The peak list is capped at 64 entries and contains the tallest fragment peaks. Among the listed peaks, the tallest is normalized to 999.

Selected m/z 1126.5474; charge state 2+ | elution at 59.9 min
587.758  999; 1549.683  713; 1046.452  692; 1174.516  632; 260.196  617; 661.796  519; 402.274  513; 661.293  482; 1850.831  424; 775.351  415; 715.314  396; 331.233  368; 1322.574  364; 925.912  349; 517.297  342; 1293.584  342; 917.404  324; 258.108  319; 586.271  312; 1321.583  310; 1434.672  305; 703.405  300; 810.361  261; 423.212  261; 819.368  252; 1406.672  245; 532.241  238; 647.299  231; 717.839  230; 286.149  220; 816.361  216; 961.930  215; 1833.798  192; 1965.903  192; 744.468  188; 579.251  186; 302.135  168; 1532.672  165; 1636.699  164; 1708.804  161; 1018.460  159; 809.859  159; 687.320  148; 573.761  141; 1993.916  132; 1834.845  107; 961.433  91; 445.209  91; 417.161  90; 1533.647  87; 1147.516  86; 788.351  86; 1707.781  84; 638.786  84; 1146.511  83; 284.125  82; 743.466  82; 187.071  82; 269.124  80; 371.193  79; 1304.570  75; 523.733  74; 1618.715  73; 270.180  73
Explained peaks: int. DA = 187.071, int. EQ = 258.108, y(2) = 260.196, b(2)-NH3 = 269.124, int. DSV-H2O = 284.125, b(2) = 286.149, int. DSV = 302.135, y(3) = 331.233, int. DAAL = 371.193, y(4) = 402.274, int. DSVD = 417.161, b(3) = 423.212, y(5) = 517.297, b(9)-NH3^2 = 579.251, b(4) = 586.271, b(9)^2 = 587.758, b(10)^2 = 661.293, b(10)^2+i = 661.796, a(5) = 687.320, y(7) = 703.405, b(5) = 715.314, b(11)^2 = 717.839, b(12)^2 = 775.351, b(13)-H2O^2 = 809.859, b(13)-NH3^2 = 810.361, b(6) = 816.361, b(7) = 917.404, b(15)^2 = 925.912, b(16)^2 = 961.433, a(8) = 1018.460, b(8) = 1046.452, a(9) = 1146.511, a(9)+i = 1147.516, b(9) = 1174.516, a(10) = 1293.584, b(10)-NH3 = 1304.570, b(10) = 1321.583, a(11) = 1406.672, b(11) = 1434.672, b(12)-NH3 = 1532.672, b(12) = 1549.683, b(13)-H2O = 1618.715, b(13) = 1636.699, b(15)-NH3 = 1833.798, b(15) = 1850.831
Ranked matches:
1. REHYETTEQFLDSVDAALK, 99%
Share of listed intensity explained: 82%; Backbone bonds with an ion: 16 of 18; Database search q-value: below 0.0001; Protein: Isocitrate dehydrogenase [NADP] (LMXM_10_0290, E9AN39); Protein positions: 412-430; Order taken from the database: R1-E2, L18-K19

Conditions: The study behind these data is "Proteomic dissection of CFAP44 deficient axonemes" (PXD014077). In terms of species, the sample is from Leishmania mexicana MHOM/GT/2001/U1103. Conditions of this sample: strain: MHOM/GT/2001/U1103 Cas9 T7; material: flagellar skeletons (axonemes) of promastigotes; genotype: parental (Cas9 T7); extract: detergent- and salt-insoluble flagellar skeleton fraction. Digestion of the proteins employed trypsin. These are HCD spectra acquired on Q Exactive.